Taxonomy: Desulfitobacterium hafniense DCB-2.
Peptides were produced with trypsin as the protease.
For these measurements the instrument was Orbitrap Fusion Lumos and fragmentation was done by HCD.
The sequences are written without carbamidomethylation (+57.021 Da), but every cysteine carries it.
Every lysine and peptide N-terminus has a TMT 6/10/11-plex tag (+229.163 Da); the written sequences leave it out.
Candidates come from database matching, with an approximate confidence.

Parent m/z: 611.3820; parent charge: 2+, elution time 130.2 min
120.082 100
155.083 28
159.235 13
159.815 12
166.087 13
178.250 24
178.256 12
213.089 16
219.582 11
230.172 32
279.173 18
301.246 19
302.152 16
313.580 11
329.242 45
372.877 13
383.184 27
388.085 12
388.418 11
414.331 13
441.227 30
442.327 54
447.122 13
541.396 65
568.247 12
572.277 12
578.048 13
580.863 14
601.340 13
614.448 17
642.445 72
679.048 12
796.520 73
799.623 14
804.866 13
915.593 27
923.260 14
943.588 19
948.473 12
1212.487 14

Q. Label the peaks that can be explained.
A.
immonium F	120.082
b6	796.520
b4	642.445
b3	541.396
b2	442.327
b1	329.242
whole tag	230.172
int. PG	155.083
a7	915.593
a1	301.246
b7	943.588
y2	279.173
a4	614.448
int. PGF	302.152
a2	414.331
y1	166.087

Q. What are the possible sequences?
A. VIVTPGFLF
Chance of being right: 99%
Runners-up: none

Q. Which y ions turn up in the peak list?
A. y1 and y2.